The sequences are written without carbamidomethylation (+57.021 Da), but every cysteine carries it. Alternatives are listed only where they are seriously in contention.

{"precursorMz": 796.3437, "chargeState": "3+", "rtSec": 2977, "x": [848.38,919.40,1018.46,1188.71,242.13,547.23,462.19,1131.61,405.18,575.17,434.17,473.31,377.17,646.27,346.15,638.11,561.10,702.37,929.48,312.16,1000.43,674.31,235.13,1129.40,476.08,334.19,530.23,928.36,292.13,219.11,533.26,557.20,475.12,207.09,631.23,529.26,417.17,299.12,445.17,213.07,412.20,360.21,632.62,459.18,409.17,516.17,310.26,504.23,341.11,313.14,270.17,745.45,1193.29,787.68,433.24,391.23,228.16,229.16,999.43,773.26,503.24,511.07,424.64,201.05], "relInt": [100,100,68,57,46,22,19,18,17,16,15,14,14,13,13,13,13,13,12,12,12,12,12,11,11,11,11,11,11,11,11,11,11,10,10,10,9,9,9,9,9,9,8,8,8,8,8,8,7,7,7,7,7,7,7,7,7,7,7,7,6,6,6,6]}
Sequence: VFPDMTYNILDEDEYDDHR
ID confidence: very likely, 90%
Alternative assignments: none in contention
Theoretical neutral mass: 2386.0060 Da
Error: +1.4 ppm
Share of listed intensity explained: 16%
Bonds covered: 4 of 18
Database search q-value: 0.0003
Protein: Nucleoside triphosphate/diphosphate phosphatase (ygaC, Q796Z1)
Measured neutral mass: 2386.009 Da
Peaks accounted for: a2 at 219.11, y2 at 312.16, y3-H2O at 409.17, b4 at 459.18, b11-H2O++ at 646.27, y13++ at 848.38, y9 at 1193.29

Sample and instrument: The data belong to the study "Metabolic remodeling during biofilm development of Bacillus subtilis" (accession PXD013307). Sample species: Bacillus subtilis subsp. subtilis NCIB 3610 = ATCC 6051 = DSM 10. Conditions of this sample: strain: NCIB 3610; material: pellicle biofilm cells; time: 28 h. For digestion, trypsin was used. Fragmentation: HCD. Expect fragment mass errors of up to 0.5 m/z.